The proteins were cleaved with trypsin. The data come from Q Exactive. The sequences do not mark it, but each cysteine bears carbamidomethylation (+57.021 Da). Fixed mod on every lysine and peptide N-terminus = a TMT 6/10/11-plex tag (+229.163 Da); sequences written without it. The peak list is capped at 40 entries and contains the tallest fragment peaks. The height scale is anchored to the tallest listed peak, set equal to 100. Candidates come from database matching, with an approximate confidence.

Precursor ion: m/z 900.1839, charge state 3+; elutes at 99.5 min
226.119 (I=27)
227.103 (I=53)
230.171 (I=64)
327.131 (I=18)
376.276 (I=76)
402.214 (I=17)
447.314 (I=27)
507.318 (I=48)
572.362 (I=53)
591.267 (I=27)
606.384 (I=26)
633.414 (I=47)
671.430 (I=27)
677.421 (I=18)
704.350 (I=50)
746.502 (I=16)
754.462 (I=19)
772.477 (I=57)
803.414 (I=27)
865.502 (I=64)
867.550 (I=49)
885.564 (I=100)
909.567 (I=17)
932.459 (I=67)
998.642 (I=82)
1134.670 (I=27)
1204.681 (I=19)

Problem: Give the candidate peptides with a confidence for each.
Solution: IQTVTLIPGDGIGPEISTAVMK
Probability: 0.99

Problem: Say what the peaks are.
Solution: 227.103: internal-PE, 230.171: intact tag, 327.131: internal-PGDG, 376.276: y1, 507.318: y2, 572.362: b3, 606.384: y3, 671.430: b4, 677.421: y4, 754.462: b5-H2O, 772.477: b5, 865.502: y6, 867.550: b6-H2O, 885.564: b6, 998.642: b7, 1204.681: y9

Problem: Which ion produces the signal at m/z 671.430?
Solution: The identity of the m/z 671.430 peak is b4: the first 4 residues (IQTV), charge 1+.

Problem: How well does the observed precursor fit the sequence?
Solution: The error is -3.5 ppm, given a calculated m/z of 900.1870.

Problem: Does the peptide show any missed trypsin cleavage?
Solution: Count: 0.